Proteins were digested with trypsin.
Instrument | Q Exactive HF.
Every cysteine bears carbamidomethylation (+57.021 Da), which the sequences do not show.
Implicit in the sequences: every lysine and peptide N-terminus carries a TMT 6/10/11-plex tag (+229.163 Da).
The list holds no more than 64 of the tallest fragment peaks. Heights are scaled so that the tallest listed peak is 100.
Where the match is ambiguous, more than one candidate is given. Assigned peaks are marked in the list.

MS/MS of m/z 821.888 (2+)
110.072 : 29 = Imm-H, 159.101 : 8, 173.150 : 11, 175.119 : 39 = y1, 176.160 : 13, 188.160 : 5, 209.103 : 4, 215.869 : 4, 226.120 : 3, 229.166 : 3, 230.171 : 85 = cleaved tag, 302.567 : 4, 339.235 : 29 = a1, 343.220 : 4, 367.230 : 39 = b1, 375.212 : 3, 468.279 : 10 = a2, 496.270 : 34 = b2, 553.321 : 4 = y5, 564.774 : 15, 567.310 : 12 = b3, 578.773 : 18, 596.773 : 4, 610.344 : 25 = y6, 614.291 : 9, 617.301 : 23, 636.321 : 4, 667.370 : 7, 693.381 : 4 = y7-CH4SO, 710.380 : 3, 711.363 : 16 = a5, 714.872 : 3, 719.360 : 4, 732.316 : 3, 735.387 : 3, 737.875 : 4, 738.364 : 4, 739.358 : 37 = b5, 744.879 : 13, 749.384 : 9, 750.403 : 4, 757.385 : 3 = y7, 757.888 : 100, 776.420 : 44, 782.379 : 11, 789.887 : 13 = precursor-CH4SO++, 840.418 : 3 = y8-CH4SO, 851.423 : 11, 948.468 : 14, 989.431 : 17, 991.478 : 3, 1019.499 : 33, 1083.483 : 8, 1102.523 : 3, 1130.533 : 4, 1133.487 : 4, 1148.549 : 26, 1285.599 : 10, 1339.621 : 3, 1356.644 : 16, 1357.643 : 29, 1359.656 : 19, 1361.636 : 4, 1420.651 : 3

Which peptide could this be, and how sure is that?
HEAGDM(ox)M(ox)GGHAIR [0.99]

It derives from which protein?
Cathepsin B (Ctsb, P10605), residues 269 to 281.

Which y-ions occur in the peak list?
y1, y5, y6 and y7.

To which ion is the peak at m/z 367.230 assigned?
That peak, m/z 367.230, is b1: the first residue (H), charge 1+.

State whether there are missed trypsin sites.
None.